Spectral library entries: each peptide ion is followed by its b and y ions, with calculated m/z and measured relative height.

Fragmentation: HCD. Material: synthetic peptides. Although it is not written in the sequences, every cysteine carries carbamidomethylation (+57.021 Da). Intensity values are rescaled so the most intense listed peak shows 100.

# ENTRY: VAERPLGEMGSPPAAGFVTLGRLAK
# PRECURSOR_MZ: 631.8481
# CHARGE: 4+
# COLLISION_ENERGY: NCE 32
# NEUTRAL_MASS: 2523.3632
MZ 147.11 intensity 5 annotation y1+
MZ 171.11 intensity 7 annotation b2+
MZ 218.15 intensity 2 annotation y2+
MZ 300.16 intensity 2 annotation b3+
MZ 329.22 intensity 1 annotation y6++
MZ 379.75 intensity 2 annotation y7++
MZ 426.73 intensity 9 annotation b8++
MZ 434.26 intensity 5 annotation y13+++
MZ 456.26 intensity 5 annotation b4+
MZ 466.61 intensity 32 annotation y14+++
MZ 492.25 intensity 3 annotation b9++
MZ 520.76 intensity 5 annotation b10++
MZ 531.33 intensity 2 annotation y10++
MZ 544.36 intensity 9 annotation y5+
MZ 553.31 intensity 2 annotation b5+
MZ 564.28 intensity 3 annotation b11++
MZ 566.85 intensity 4 annotation y11++
MZ 602.36 intensity 4 annotation y12++
MZ 650.89 intensity 41 annotation y13++
MZ 657.44 intensity 5 annotation y6+
MZ 666.39 intensity 4 annotation b6+
MZ 699.42 intensity 100 annotation y14++
MZ 723.41 intensity 8 annotation b7+
MZ 732.37 intensity 2 annotation b15++
MZ 742.41 intensity 2 annotation y22+++
MZ 742.93 intensity 8 annotation y15++
MZ 758.49 intensity 15 annotation y7+
MZ 771.44 intensity 15 annotation y16++
MZ 785.43 intensity 7 annotation y23+++
MZ 809.11 intensity 6 annotation y24+++
MZ 836.96 intensity 5 annotation y17++
MZ 852.46 intensity 39 annotation b8+
MZ 857.56 intensity 7 annotation y8+
MZ 983.50 intensity 6 annotation b9+
MZ 1004.63 intensity 2 annotation y9+
MZ 1019.52 intensity 1 annotation b21++
MZ 1040.52 intensity 6 annotation b10+
MZ 1061.65 intensity 7 annotation y10+
MZ 1127.55 intensity 11 annotation b11+
MZ 1132.68 intensity 3 annotation y11+
MZ 1203.72 intensity 3 annotation y12+
MZ 1300.77 intensity 6 annotation y13+

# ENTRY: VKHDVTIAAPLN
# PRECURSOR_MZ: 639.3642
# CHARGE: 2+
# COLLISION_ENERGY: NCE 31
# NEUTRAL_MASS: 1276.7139
MZ 133.06 intensity 20 annotation y1+
MZ 228.17 intensity 2 annotation b2+
MZ 246.14 intensity 10 annotation y2+
MZ 343.20 intensity 100 annotation y3+
MZ 365.23 intensity 1 annotation b3+
MZ 414.23 intensity 15 annotation y4+
MZ 432.75 intensity 3 annotation b8++
MZ 468.27 intensity 17 annotation b9++
MZ 480.26 intensity 4 annotation b4+
MZ 485.27 intensity 3 annotation y5+
MZ 516.80 intensity 28 annotation b10++
MZ 573.34 intensity 7 annotation b11++
MZ 579.32 intensity 7 annotation b5+
MZ 680.37 intensity 5 annotation b6+
MZ 793.46 intensity 10 annotation b7+
MZ 864.49 intensity 17 annotation b8+
MZ 935.53 intensity 60 annotation b9+
MZ 1145.67 intensity 5 annotation b11+

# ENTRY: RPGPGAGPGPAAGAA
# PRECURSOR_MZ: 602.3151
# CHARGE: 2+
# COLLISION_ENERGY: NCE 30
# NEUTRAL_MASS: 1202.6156
MZ 161.09 intensity 10 annotation y2+
MZ 218.11 intensity 6 annotation y3+
MZ 254.16 intensity 11 annotation b2+
MZ 289.15 intensity 7 annotation y4+
MZ 297.16 intensity 2 annotation b7++
MZ 374.20 intensity 10 annotation b9++
MZ 422.72 intensity 26 annotation b10++
MZ 457.24 intensity 6 annotation y6+
MZ 458.24 intensity 82 annotation b11++
MZ 465.26 intensity 1 annotation b5+
MZ 493.76 intensity 57 annotation b12++
MZ 522.27 intensity 100 annotation b13++
MZ 536.29 intensity 7 annotation b6+
MZ 557.79 intensity 29 annotation b14++
MZ 593.32 intensity 20 annotation b7+
MZ 611.31 intensity 5 annotation y8+
MZ 668.34 intensity 3 annotation y9+
MZ 690.37 intensity 1 annotation b8+
MZ 747.39 intensity 25 annotation b9+
MZ 915.48 intensity 19 annotation b11+
MZ 950.47 intensity 2 annotation y13+
MZ 986.52 intensity 15 annotation b12+
MZ 1043.54 intensity 11 annotation b13+

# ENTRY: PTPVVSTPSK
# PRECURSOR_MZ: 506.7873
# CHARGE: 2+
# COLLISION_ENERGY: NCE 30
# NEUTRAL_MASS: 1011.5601
MZ 147.11 intensity 2 annotation y1+
MZ 199.11 intensity 40 annotation b2+
MZ 234.14 intensity 1 annotation y2+
MZ 331.20 intensity 17 annotation y3+
MZ 395.23 intensity 2 annotation b4+
MZ 407.74 intensity 100 annotation y8++
MZ 432.25 intensity 5 annotation y4+
MZ 458.26 intensity 9 annotation y9++
MZ 519.28 intensity 15 annotation y5+
MZ 618.35 intensity 41 annotation y6+
MZ 717.41 intensity 15 annotation y7+
MZ 814.47 intensity 97 annotation y8+
MZ 915.51 intensity 7 annotation y9+

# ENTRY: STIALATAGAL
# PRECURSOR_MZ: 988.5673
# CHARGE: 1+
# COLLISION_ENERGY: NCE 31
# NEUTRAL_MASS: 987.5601
MZ 132.10 intensity 4 annotation y1+
MZ 189.09 intensity 3 annotation b2+
MZ 203.14 intensity 4 annotation y2+
MZ 260.16 intensity 6 annotation y3+
MZ 302.17 intensity 28 annotation b3+
MZ 331.20 intensity 8 annotation y4+
MZ 373.21 intensity 100 annotation b4+
MZ 432.25 intensity 8 annotation y5+
MZ 486.29 intensity 39 annotation b5+
MZ 503.28 intensity 7 annotation y6+
MZ 557.33 intensity 24 annotation b6+
MZ 616.37 intensity 5 annotation y7+
MZ 658.38 intensity 9 annotation b7+
MZ 729.41 intensity 4 annotation b8+
MZ 786.44 intensity 14 annotation b9+
MZ 857.47 intensity 6 annotation b10+

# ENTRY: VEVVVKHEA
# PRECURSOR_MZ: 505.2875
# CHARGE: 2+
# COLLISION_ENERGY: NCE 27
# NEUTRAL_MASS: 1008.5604
MZ 219.10 intensity 3 annotation y2+
MZ 229.12 intensity 100 annotation b2+
MZ 328.19 intensity 34 annotation b3+
MZ 341.70 intensity 4 annotation y6++
MZ 356.16 intensity 24 annotation y3+
MZ 391.23 intensity 59 annotation y7++
MZ 396.24 intensity 2 annotation b7++
MZ 427.26 intensity 13 annotation b4+
MZ 455.75 intensity 28 annotation y8++
MZ 460.76 intensity 19 annotation b8++
MZ 484.25 intensity 19 annotation y4+
MZ 526.32 intensity 4 annotation b5+
MZ 583.32 intensity 39 annotation y5+
MZ 682.39 intensity 53 annotation y6+
MZ 781.46 intensity 74 annotation y7+
MZ 791.48 intensity 2 annotation b7+
MZ 910.50 intensity 13 annotation y8+

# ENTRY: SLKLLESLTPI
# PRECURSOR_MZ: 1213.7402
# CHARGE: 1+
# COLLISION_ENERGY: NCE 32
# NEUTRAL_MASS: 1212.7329
MZ 201.12 intensity 4 annotation b2+
MZ 229.15 intensity 20 annotation y2+
MZ 329.22 intensity 21 annotation b3+
MZ 442.30 intensity 89 annotation b4+
MZ 555.39 intensity 60 annotation b5+
MZ 684.43 intensity 100 annotation b6+
MZ 771.46 intensity 47 annotation b7+
MZ 884.55 intensity 51 annotation b8+
MZ 985.59 intensity 98 annotation b9+
MZ 1082.65 intensity 6 annotation b10+

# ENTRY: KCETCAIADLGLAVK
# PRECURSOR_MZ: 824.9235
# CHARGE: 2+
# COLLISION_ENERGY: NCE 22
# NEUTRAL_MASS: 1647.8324
MZ 147.11 intensity 23 annotation y1+
MZ 246.18 intensity 23 annotation y2+
MZ 289.13 intensity 18 annotation b2+
MZ 317.22 intensity 25 annotation y3+
MZ 418.18 intensity 16 annotation b3+
MZ 430.30 intensity 6 annotation y4+
MZ 487.32 intensity 21 annotation y5+
MZ 519.22 intensity 11 annotation b4+
MZ 600.41 intensity 84 annotation y6+
MZ 610.28 intensity 20 annotation b11++
MZ 666.82 intensity 27 annotation b12++
MZ 679.25 intensity 10 annotation b5+
MZ 702.34 intensity 37 annotation b13++
MZ 715.43 intensity 19 annotation y7+
MZ 750.29 intensity 15 annotation b6+
MZ 751.87 intensity 23 annotation b14++
MZ 760.88 intensity 100 annotation y14++
MZ 786.47 intensity 46 annotation y8+
MZ 863.38 intensity 38 annotation b7+
MZ 899.56 intensity 22 annotation y9+
MZ 934.41 intensity 10 annotation b8+
MZ 970.59 intensity 20 annotation y10+
MZ 1049.44 intensity 73 annotation b9+
MZ 1130.62 intensity 13 annotation y11+
MZ 1162.52 intensity 12 annotation b10+
MZ 1219.54 intensity 17 annotation b11+
MZ 1231.67 intensity 29 annotation y12+
MZ 1332.63 intensity 12 annotation b12+
MZ 1360.71 intensity 33 annotation y13+
MZ 1403.67 intensity 22 annotation b13+
MZ 1520.74 intensity 38 annotation y14+

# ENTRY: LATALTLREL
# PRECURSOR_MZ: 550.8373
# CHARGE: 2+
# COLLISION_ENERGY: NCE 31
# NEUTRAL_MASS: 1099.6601
MZ 132.10 intensity 11 annotation y1+
MZ 185.13 intensity 58 annotation b2+
MZ 286.18 intensity 22 annotation b3+
MZ 357.21 intensity 11 annotation b4+
MZ 372.73 intensity 6 annotation y6++
MZ 417.25 intensity 13 annotation y3+
MZ 485.29 intensity 100 annotation b9++
MZ 494.30 intensity 38 annotation y9++
MZ 530.33 intensity 24 annotation y4+
MZ 631.38 intensity 97 annotation y5+
MZ 744.46 intensity 75 annotation y6+
MZ 815.50 intensity 48 annotation y7+
MZ 916.55 intensity 57 annotation y8+
MZ 969.57 intensity 11 annotation b9+
MZ 987.58 intensity 19 annotation y9+

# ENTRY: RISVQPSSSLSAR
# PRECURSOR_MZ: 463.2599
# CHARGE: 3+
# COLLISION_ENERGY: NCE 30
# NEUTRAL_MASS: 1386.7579
MZ 175.12 intensity 10 annotation y1+
MZ 223.64 intensity 1 annotation y4++
MZ 228.65 intensity 2 annotation b4++
MZ 246.16 intensity 3 annotation y2+
MZ 270.19 intensity 3 annotation b2+
MZ 292.68 intensity 10 annotation b5++
MZ 333.19 intensity 23 annotation y3+
MZ 357.22 intensity 25 annotation b3+
MZ 402.71 intensity 32 annotation y8++
MZ 446.27 intensity 17 annotation y4+
MZ 456.29 intensity 95 annotation b4+
MZ 533.30 intensity 26 annotation y5+
MZ 584.35 intensity 100 annotation b5+
MZ 620.34 intensity 62 annotation y6+
MZ 707.37 intensity 36 annotation y7+
MZ 804.42 intensity 88 annotation y8+
MZ 855.47 intensity 1 annotation b8+
MZ 942.50 intensity 1 annotation b9+

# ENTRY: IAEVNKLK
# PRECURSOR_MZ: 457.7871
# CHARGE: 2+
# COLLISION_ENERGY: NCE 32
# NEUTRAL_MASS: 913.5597
MZ 147.11 intensity 66 annotation y1+
MZ 185.13 intensity 45 annotation b2+
MZ 260.20 intensity 19 annotation y2+
MZ 314.17 intensity 11 annotation b3+
MZ 365.73 intensity 6 annotation y6++
MZ 388.29 intensity 13 annotation y3+
MZ 401.25 intensity 18 annotation y7++
MZ 413.24 intensity 2 annotation b4+
MZ 502.33 intensity 28 annotation y4+
MZ 601.40 intensity 37 annotation y5+
MZ 655.38 intensity 24 annotation b6+
MZ 730.45 intensity 69 annotation y6+
MZ 801.48 intensity 100 annotation y7+

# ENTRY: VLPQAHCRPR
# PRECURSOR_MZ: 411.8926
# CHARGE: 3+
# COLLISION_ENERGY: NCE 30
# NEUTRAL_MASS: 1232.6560
MZ 175.12 intensity 2 annotation y1+
MZ 213.16 intensity 5 annotation b2+
MZ 272.17 intensity 3 annotation y2+
MZ 363.18 intensity 2 annotation y5++
MZ 398.70 intensity 11 annotation y6++
MZ 462.73 intensity 16 annotation y7++
MZ 511.26 intensity 100 annotation y8++
MZ 567.80 intensity 4 annotation y9++
MZ 796.40 intensity 1 annotation y6+

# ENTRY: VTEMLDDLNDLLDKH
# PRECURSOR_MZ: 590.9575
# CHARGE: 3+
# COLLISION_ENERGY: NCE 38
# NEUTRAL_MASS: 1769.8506
MZ 156.08 intensity 100 annotation y1+
MZ 201.12 intensity 33 annotation b2+
MZ 284.17 intensity 21 annotation y2+
MZ 313.19 intensity 3 annotation y5++
MZ 330.17 intensity 6 annotation b3+
MZ 399.20 intensity 19 annotation y3+
MZ 484.26 intensity 4 annotation y8++
MZ 512.28 intensity 16 annotation y4+
MZ 541.78 intensity 4 annotation y9++
MZ 599.29 intensity 10 annotation y10++
MZ 625.37 intensity 11 annotation y5+
MZ 655.83 intensity 8 annotation y11++
MZ 740.39 intensity 10 annotation y6+
MZ 854.44 intensity 16 annotation y7+
MZ 967.52 intensity 12 annotation y8+
MZ 1082.55 intensity 7 annotation y9+
MZ 1197.57 intensity 16 annotation y10+
MZ 1310.66 intensity 7 annotation y11+

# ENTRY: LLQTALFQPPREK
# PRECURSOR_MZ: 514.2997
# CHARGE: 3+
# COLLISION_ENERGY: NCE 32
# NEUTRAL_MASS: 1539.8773
MZ 147.11 intensity 2 annotation y1+
MZ 227.18 intensity 13 annotation b2+
MZ 313.68 intensity 8 annotation y5++
MZ 355.23 intensity 3 annotation b3+
MZ 432.26 intensity 2 annotation y3+
MZ 451.25 intensity 7 annotation y7++
MZ 507.79 intensity 6 annotation y8++
MZ 527.32 intensity 3 annotation b5+
MZ 529.31 intensity 8 annotation y4+
MZ 543.31 intensity 9 annotation y9++
MZ 593.83 intensity 11 annotation y10++
MZ 626.36 intensity 100 annotation y5+
MZ 657.86 intensity 9 annotation y11++
MZ 714.40 intensity 4 annotation y12++
MZ 754.42 intensity 18 annotation y6+
MZ 901.49 intensity 20 annotation y7+
MZ 1014.57 intensity 7 annotation y8+
MZ 1085.61 intensity 6 annotation y9+
MZ 1186.66 intensity 3 annotation y10+